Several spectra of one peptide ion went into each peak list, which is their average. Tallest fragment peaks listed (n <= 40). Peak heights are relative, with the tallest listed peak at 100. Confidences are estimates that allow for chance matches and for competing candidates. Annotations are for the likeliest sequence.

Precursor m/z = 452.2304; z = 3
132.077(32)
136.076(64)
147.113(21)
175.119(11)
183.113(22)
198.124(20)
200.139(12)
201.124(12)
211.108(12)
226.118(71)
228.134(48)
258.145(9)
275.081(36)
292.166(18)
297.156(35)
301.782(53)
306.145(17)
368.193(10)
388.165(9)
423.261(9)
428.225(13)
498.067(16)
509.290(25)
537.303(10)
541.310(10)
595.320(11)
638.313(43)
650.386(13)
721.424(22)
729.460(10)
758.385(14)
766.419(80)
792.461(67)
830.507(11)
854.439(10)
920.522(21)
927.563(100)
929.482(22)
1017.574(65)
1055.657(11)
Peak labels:
792.461: y(7)
1017.574: y(9)
136.076: immonium Y
297.156: internal PQA
509.290: y(9)++
721.424: y(6)
920.522: y(8)
147.113: y(1)
650.386: y(5)
595.320: internal PQAALN
537.303: y(4)
368.193: internal PQAA
423.261: y(3)
Leading candidate: S(+79.97)GLPQAALNYIK
Match confidence: very strong
Alternative assignments: none in contention
PTMs: phosphorylation on S1 | Chemical formula: C58H96N15O20P | Intensity explained: 34% | Cleavages seen: 8 of 11 | Taxon: Escherichia coli | Order taken from the database: S1-L3, Y10-I11

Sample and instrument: The sample derives from Escherichia coli. Peptide fragmentation: HCD.